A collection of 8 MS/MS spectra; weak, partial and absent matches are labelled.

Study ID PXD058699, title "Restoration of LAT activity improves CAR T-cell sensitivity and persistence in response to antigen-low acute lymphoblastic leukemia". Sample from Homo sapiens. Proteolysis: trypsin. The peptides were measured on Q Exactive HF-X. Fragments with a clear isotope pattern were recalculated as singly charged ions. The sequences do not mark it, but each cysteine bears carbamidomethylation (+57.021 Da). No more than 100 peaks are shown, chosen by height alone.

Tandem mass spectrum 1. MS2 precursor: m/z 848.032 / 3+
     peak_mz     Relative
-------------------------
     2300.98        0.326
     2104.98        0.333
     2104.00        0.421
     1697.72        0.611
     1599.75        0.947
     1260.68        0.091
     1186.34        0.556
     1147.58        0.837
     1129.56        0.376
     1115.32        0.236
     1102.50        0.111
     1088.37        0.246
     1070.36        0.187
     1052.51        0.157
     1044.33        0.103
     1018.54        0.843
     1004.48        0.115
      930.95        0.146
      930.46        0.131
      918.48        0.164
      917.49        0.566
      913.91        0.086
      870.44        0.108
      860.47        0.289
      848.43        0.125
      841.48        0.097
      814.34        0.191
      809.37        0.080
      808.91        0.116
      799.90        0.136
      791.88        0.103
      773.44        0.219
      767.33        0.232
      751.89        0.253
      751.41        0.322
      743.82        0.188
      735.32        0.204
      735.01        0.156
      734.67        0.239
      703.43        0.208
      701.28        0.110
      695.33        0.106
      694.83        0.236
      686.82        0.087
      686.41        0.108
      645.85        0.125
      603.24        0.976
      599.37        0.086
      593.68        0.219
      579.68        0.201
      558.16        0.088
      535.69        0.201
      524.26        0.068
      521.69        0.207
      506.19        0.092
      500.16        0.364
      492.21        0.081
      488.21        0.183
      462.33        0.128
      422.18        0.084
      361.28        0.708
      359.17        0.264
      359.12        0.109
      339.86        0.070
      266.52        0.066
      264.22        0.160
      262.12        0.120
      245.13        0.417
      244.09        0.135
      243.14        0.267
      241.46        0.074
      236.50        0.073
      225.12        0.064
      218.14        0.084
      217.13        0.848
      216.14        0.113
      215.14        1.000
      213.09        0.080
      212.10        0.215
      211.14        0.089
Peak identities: 264.22 y_2 | 361.28 y_3 | 462.33 y_4 | 703.43 y_7 | 870.44 y_8 | 743.82 y_13(2+) | 1697.72 y_15 | 243.14 b_2 | 694.83 y_13-98(2+) | 1599.75 y_15-98 | 225.12 b_2-18 | 215.14 a_2 | 359.12 internal-NED | 359.17 internal-PFN | 488.21 internal-PFNE | 506.19 internal-FNED | 603.24 internal-PFNED | 216.14 a_2 iso1
Potential peptides:
1) EIPFNEDPNPNTHS[+79.9663]S[+79.9663]GPSTPLK[+4.0251] (tentative)
2) EIPFNEDPNPNT[+79.9663]HSS[+79.9663]GPSTPLK[+4.0251] (speculative)
3) EIPFNEDPNPNT[+79.9663]HS[+79.9663]SGPSTPLK[+4.0251] (speculative)
The site of the modification is ambiguous.
Source protein: C2 domain-containing protein 5 (C2CD5, Q86YS7)

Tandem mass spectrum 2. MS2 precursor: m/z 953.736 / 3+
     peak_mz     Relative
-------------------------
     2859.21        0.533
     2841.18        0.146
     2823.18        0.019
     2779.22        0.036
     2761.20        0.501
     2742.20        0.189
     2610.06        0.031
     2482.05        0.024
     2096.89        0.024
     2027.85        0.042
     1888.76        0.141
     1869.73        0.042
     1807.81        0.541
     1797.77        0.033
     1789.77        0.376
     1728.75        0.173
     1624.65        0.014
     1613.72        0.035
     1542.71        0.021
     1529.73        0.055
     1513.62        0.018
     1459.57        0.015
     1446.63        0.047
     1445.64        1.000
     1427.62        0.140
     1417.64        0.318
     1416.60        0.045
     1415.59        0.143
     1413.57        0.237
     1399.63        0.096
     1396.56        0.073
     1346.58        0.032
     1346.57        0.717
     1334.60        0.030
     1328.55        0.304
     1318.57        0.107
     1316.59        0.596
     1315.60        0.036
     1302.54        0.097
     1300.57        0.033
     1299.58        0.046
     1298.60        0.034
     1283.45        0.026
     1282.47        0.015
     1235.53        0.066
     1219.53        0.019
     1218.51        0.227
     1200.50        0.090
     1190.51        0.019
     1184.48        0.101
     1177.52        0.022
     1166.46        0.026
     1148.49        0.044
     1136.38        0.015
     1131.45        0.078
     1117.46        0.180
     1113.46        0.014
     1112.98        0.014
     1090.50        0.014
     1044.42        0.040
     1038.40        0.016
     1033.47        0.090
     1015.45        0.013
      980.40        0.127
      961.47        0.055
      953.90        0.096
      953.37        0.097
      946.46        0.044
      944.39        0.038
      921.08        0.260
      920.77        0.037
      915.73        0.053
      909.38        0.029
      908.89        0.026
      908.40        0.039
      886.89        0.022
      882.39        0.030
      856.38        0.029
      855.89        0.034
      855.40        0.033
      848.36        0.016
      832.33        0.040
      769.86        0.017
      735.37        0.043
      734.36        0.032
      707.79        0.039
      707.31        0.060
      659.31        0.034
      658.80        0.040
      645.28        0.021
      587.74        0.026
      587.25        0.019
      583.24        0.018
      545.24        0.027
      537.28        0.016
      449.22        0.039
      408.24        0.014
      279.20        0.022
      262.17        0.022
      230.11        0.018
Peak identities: 279.20 y_2 | 408.24 y_3 | 537.28 y_4 | 832.33 y_6 | 1044.42 y_8 | 1131.45 y_9 | 707.79 y_12(2+) | 1513.62 y_13 | 449.22 b_5 | 707.31 b_7 | 980.40 b_10 | 1117.46 b_11 | 1218.51 b_12 | 1346.57 b_13 | 1445.64 b_14 | 1542.71 b_15 | 1613.72 b_16 | 1728.75 b_17 | 908.40 b_18(2+) | 2027.85 b_20 | 262.17 y_2-17 | 734.36 y_6-98 | 1033.47 y_9-98 | 1148.49 y_10-98 | 1219.53 y_11-98 | 1316.59 y_12-98 | 1396.56 y_12-18 | 658.80 y_12-98(2+) | 1624.65 y_14-17 | 1200.50 b_12-18 | 1328.55 b_13-18 | 1427.62 b_14-18 | 856.38 b_17-17(2+) | 1797.77 b_18-18 | 2096.89 b_21-98 | 1112.98 b_22-98(2+) | 1190.51 a_12 | 1318.57 a_13 | 1417.64 a_14 | 921.08 parent-98(3+) | 2859.21 parent | 230.11 internal-TQ | 583.24 internal-PADSPD | 1446.63 b_14 iso1
Potential peptides:
1) R[+6.0201]GGGDEESGEHTQVPADSPDS[+79.9663]QEEQK[+4.0251] (firm)
Calculated monoisotopic mass: 2858.1873 Da
Cleavages seen: 15 of 25
Source protein: A-kinase anchor protein 12 (AKAP12, Q02952)

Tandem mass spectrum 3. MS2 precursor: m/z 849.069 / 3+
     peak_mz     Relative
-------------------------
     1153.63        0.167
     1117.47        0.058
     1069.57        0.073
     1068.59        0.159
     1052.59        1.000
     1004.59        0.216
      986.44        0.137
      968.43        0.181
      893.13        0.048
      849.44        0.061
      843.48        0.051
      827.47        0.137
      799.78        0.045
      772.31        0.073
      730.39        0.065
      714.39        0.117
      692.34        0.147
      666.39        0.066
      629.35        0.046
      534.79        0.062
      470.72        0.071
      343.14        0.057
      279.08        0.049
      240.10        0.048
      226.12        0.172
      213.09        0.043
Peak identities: 629.35 y_5 | 730.39 y_6 | 843.48 y_7 | 1068.59 y_9 | 534.79 y_9(2+) | 986.44 b_8 | 1117.47 b_9 | 666.39 y_6-64 | 1004.59 y_9-64 | 240.10 b_2-18 | 692.34 b_6-98 | 772.31 b_6-18 | 968.43 b_8-18
Potential peptides:
1) EQTLHT[+79.9663]PVMMQTPQLTSTIM[+15.9949]R[+6.0201] (speculative)
2) EQT[+79.9663]LHTPVMM[+15.9949]QTPQLTSTIMR[+6.0201] (speculative)
3) EQT[+79.9663]LHTPVMMQTPQLTSTIM[+15.9949]R[+6.0201] (speculative)
4) EQT[+79.9663]LHTPVM[+15.9949]MQTPQLTSTIMR[+6.0201] (speculative)
The site of the modification is ambiguous.
Source protein: Cohesin subunit SA-2 (STAG2, Q8N3U4)

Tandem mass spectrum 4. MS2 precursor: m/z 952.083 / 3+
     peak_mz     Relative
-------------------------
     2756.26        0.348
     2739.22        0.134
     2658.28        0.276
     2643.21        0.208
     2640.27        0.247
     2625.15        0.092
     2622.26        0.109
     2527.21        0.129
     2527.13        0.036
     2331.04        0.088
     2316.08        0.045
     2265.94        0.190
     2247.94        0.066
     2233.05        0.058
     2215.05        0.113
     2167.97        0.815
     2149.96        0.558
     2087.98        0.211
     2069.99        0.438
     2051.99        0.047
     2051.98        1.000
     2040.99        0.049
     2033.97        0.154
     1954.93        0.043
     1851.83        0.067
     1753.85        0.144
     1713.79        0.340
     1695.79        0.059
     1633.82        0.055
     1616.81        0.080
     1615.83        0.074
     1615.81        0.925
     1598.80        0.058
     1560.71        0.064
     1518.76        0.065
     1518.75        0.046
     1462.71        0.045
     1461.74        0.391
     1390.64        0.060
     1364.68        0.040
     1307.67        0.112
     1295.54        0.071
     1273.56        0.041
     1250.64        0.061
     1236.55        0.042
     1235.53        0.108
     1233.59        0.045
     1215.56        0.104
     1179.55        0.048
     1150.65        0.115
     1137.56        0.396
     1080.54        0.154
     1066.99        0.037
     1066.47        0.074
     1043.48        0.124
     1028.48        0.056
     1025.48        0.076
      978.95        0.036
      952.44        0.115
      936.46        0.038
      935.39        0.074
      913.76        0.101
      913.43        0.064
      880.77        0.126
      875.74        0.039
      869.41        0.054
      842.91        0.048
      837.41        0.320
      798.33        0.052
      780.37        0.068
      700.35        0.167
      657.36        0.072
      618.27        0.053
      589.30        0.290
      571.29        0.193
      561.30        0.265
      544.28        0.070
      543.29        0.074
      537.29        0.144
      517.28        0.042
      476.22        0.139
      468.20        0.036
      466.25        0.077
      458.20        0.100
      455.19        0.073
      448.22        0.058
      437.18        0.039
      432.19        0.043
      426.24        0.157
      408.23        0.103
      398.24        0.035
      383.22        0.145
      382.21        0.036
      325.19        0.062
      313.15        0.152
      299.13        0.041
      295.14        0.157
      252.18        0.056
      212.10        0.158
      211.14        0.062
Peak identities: 252.18 y_2 | 383.22 y_3 | 798.33 y_6 | 935.39 y_7 | 468.20 y_7(2+) | 1235.53 y_11 | 618.27 y_11(2+) | 780.37 y_15(2+) | 1713.79 y_17 | 2265.94 y_22 | 211.14 b_2 | 325.19 b_3 | 426.24 b_4 | 589.30 b_5 | 1295.54 b_12 | 466.25 y_4-98 | 537.29 y_5-98 | 700.35 y_6-98 | 837.41 y_7-98 | 1080.54 y_10-98 | 1137.56 y_11-98 | 1250.64 y_12-98 | 1307.67 y_13-98 | 1364.68 y_14-98 | 1461.74 y_15-98 | 1518.76 y_16-98 | 1615.81 y_17-98 | 1695.79 y_17-18 | 978.95 y_20-98(2+) | 2167.97 y_22-98 | 2247.94 y_22-18 | 2331.04 y_23-98 | 1273.56 y_25-98(2+) | 2643.21 y_26-98 | 408.23 b_4-18 | 571.29 b_5-18 | 869.41 b_8-18 | 1043.48 b_10-98 | 398.24 a_4 | 561.30 a_5 | 212.10 internal-PN | 295.14 internal-PNT-18 | 299.13 internal-PNS | 313.15 internal-PNT | 382.21 internal-PGGLG | 476.22 internal-PNTY | 1616.81 y_17-98 iso1
Potential peptides:
1) LPNTYPNSSS[+79.9663]PGPGGLGGSVHYAT[+79.9663]MAR[+6.0201] (fair)
2) LPNTYPNS[+79.9663]SSPGPGGLGGSVHYAT[+79.9663]MAR[+6.0201] (speculative)
3) LPNTYPNSS[+79.9663]SPGPGGLGGSVHYAT[+79.9663]MAR[+6.0201] (speculative)
The site of the modification is ambiguous.
Source protein: Dedicator of cytokinesis protein 7 (DOCK7, Q96N67)

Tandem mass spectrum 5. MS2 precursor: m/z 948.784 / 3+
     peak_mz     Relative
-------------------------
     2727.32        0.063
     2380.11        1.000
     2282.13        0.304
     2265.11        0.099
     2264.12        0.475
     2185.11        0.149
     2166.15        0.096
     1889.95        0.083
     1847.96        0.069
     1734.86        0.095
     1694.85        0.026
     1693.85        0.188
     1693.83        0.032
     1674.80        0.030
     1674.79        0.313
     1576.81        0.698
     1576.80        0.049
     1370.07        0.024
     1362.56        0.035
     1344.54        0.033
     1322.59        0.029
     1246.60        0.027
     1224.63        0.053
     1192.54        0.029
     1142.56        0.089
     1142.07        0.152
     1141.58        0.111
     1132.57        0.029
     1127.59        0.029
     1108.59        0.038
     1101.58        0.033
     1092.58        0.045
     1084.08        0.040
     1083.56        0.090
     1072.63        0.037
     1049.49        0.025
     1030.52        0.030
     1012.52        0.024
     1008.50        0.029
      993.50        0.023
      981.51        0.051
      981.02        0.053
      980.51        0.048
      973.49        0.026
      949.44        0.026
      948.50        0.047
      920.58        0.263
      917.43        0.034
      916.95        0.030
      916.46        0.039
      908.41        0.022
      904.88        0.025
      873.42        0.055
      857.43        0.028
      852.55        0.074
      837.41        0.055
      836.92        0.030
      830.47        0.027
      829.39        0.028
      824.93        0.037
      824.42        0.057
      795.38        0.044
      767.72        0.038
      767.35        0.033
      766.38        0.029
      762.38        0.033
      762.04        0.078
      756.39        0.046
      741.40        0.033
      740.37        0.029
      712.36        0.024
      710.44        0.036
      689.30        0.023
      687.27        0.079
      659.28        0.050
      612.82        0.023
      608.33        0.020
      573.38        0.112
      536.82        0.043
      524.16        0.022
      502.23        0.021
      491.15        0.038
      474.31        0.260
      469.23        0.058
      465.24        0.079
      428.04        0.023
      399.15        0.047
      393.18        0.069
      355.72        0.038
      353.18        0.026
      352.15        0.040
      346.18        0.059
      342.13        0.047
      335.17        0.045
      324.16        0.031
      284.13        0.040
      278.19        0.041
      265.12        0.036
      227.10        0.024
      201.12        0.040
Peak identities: 278.19 y_2 | 474.31 y_4 | 573.38 y_5 | 710.44 y_6 | 355.72 y_6(2+) | 920.58 y_8 | 1101.58 y_9 | 1693.83 y_15 | 1889.95 y_17 | 2380.11 y_21 | 1322.59 y_23(2+) | 201.12 b_2 | 465.24 b_4 | 2185.11 y_20-98 | 2282.13 y_21-98 | 1141.58 y_21-98(2+) | 346.18 b_3-18 | 324.16 internal-PPE | 352.15 internal-SYT | 491.15 internal-PPES[+79.9663] | 687.27 internal-PPES[+79.9663]PV | 1694.85 y_15 iso1
Potential peptides:
1) ISYTPPES[+79.9663]PVPSYASST[+79.9663]PLHVPVPR[+6.0201] (speculative)
2) ISYTPPESPVPSYAS[+79.9663]ST[+79.9663]PLHVPVPR[+6.0201] (speculative)
3) ISYTPPESPVPSY[+79.9663]ASST[+79.9663]PLHVPVPR[+6.0201] (speculative)
4) ISYTPPES[+79.9663]PVPSY[+79.9663]ASSTPLHVPVPR[+6.0201] (speculative)
The site of the modification is ambiguous.

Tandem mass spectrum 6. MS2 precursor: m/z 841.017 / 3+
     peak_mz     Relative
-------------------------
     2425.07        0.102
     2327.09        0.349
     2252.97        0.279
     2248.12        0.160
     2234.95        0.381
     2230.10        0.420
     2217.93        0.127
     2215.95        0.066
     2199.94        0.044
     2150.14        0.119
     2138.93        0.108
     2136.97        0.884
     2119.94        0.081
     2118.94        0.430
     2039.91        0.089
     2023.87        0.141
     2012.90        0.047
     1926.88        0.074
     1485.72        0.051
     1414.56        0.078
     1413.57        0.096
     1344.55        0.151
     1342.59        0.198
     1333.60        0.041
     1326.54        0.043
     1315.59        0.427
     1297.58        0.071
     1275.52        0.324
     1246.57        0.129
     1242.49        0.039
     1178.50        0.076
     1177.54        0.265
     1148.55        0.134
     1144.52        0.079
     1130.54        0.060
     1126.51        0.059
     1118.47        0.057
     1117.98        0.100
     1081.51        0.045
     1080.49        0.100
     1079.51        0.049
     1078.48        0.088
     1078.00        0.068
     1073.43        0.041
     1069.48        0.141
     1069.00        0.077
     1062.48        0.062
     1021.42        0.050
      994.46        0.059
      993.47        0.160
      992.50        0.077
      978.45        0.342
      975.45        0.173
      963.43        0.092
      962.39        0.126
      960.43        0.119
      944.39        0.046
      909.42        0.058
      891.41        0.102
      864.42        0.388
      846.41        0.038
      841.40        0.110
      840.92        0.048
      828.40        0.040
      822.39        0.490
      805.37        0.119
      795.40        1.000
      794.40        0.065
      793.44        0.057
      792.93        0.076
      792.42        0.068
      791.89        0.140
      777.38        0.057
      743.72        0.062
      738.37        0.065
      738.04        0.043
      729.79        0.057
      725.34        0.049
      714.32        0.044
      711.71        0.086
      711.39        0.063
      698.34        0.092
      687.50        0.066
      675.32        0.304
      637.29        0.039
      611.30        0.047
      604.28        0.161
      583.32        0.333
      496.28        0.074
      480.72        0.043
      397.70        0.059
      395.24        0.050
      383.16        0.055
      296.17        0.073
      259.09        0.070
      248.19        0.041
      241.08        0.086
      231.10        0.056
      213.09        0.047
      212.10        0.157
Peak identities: 296.17 y_2 | 395.24 y_3 | 496.28 y_4 | 583.32 y_5 | 698.34 y_6 | 795.40 y_7 | 962.39 y_8 | 1275.52 y_11 | 992.50 b_10 | 777.38 y_7-18 | 864.42 y_8-98 | 944.39 y_8-18 | 1073.43 y_9-18 | 1080.49 y_10-98 | 1177.54 y_11-98 | 1344.55 y_12-98 | 2252.97 y_21-98 | 828.40 b_9-17 | 1148.55 b_12-98 | 1326.54 b_13-17 | 604.28 internal-PNGPTH
Potential peptides:
1) GLPNGPTHAFSS[+79.9663]PSES[+79.9663]PDSTVDR[+6.0201] (good)
2) GLPNGPTHAFS[+79.9663]SPSES[+79.9663]PDSTVDR[+6.0201] (speculative)
The site of the modification is ambiguous.
Calculated monoisotopic mass: 2520.0303 Da
Cleavages seen: 9 of 22
Source protein: Ankyrin repeat domain-containing protein 50 (ANKRD50, Q9ULJ7)

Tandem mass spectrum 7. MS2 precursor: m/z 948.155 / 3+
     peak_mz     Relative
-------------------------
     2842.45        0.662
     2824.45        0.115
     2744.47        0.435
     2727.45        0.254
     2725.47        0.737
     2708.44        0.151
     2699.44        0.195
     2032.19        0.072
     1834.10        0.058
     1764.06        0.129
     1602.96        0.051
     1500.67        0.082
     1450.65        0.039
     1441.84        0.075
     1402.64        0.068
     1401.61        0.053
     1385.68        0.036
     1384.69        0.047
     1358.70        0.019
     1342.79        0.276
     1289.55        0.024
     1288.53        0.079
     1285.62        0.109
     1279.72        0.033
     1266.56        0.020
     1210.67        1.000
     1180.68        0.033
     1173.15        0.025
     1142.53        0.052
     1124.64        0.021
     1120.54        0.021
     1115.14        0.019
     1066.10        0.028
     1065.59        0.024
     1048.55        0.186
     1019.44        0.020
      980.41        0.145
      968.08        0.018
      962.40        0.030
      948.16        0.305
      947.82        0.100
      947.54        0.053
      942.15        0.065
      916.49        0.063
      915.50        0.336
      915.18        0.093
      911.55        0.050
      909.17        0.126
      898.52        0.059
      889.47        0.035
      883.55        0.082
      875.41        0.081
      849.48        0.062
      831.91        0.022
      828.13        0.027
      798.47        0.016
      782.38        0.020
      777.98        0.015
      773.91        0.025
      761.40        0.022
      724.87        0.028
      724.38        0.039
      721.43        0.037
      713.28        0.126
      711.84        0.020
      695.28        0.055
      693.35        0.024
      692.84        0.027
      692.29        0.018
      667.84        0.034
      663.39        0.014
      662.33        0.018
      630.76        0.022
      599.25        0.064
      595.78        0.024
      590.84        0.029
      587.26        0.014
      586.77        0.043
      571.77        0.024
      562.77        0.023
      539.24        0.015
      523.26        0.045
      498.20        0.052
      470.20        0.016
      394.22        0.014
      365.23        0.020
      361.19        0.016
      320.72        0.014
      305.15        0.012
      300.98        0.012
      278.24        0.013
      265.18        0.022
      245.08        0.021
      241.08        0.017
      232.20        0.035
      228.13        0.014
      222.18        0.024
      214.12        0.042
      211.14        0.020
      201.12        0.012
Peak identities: 265.18 y_2 | 394.22 y_3 | 1048.55 y_9 | 1180.68 y_10 | 590.84 y_10(2+) | 1279.72 y_11 | 1602.96 y_14 | 523.26 b_5 | 875.41 b_8 | 1450.65 b_13 | 782.38 b_14(2+) | 831.91 b_15(2+) | 1142.53 b_11-98 | 571.77 b_11-98(2+) | 915.50 parent-98(3+) | 942.15 parent-18(3+) | 948.16 parent(3+) | 2842.45 parent
Potential peptides:
1) R[+6.0201]TGSDHTNPTS[+79.9663]PLLVK[+4.0251]PSDLLEENK[+4.0251] (fair)
2) R[+6.0201]TGSDHTNPT[+79.9663]SPLLVK[+4.0251]PSDLLEENK[+4.0251] (speculative)
The site of the modification is ambiguous.
Source protein: RalBP1-associated Eps domain-containing protein 1 (REPS1, Q96D71)

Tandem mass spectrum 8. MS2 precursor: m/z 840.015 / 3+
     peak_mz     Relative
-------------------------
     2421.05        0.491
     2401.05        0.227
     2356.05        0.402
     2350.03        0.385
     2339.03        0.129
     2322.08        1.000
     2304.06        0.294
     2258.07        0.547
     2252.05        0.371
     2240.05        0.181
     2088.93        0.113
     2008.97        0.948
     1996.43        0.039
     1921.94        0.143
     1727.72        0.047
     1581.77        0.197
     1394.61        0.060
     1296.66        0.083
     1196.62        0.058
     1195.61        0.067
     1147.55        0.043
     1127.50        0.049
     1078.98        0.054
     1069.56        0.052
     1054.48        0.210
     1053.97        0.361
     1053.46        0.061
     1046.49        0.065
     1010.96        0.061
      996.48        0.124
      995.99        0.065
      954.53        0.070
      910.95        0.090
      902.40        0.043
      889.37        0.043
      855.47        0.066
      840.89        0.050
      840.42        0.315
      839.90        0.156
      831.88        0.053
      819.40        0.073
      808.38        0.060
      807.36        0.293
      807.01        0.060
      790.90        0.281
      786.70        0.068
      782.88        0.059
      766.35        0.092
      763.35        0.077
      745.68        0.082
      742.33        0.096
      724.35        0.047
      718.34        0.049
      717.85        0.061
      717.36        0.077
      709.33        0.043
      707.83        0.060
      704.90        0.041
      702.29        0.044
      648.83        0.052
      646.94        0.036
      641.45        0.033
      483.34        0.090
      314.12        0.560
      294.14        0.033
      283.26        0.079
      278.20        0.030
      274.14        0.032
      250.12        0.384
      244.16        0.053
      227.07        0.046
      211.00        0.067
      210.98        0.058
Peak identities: 283.26 y_2 | 483.34 y_4 | 855.47 y_7 | 954.53 y_8 | 1069.56 y_9 | 1394.61 y_12 | 766.35 y_13(2+) | 1053.97 y_19(2+) | 1127.50 y_20(2+) | 1195.61 y_11-98 | 1296.66 y_12-98 | 648.83 y_12-98(2+) | 717.36 y_13-98(2+) | 910.95 y_17-98(2+) | 1921.94 y_18-98 | 2008.97 y_19-98 | 2088.93 y_19-18 | 314.12 b_3-98 | 889.37 b_9-98 | 807.36 parent-98(3+) | 717.85 y_13-98(2+) iso1
Potential peptides:
1) S[+79.9663]PM[+15.9949]STNSSVHTGS[+79.9663]DVEQDAEK[+4.0251]K[+4.0251] (fair)
2) S[+79.9663]PM[+15.9949]STNSSVHT[+79.9663]GSDVEQDAEK[+4.0251]K[+4.0251] (speculative)
The site of the modification is ambiguous.
Source protein: MYND-type zinc finger-containing chromatin reader ZMYND8 (ZMYND8, Q9ULU4)